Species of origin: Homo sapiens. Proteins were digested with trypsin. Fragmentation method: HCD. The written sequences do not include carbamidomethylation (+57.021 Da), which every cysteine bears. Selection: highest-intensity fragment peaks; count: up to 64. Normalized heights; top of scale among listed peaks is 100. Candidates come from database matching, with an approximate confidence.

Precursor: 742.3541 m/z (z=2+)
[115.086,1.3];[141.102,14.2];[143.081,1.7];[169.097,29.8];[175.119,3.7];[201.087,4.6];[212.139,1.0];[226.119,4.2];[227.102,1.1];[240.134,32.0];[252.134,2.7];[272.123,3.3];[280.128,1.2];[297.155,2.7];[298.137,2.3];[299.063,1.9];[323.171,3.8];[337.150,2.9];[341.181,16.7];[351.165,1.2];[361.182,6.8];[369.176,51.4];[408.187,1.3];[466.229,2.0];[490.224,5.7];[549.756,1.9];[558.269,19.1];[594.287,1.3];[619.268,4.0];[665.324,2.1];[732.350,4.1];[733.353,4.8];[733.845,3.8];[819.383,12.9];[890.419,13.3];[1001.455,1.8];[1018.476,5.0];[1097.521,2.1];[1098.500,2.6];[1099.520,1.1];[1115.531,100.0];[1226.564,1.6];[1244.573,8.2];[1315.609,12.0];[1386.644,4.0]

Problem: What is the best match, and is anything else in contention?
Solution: PAAEPQASLEEGER
Assignment confidence: very strong, 99%
Also possible: none

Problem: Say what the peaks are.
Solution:
int. AA-CO 115.09
a2 141.10
int. AA 143.08
b2 169.10
y1 175.12
int. AE 201.09
a3 212.14
int. PQ 226.12
int. EP 227.10
b3 240.13
int. AAE 272.12
int. AEP-H2O 280.13
int. PQA 297.16
int. AEP 298.14
a4 341.18
b4-H2O 351.17
y3 361.18
b4 369.18
b5 466.23
y4 490.22
y10-NH3 2+ 549.76
y10 2+ 558.27
b6 594.29
y5 619.27
b7 665.32
y6 732.35
precursor-H2O 2+ 733.35
precursor-NH3 2+ 733.85
y7 819.38
y8 890.42
y9-NH3 1001.46
y9 1018.48
y10-H2O 1097.52
y10-NH3 1098.50
y10 1115.53
y11-H2O 1226.56
y11 1244.57
y12 1315.61
y13 1386.64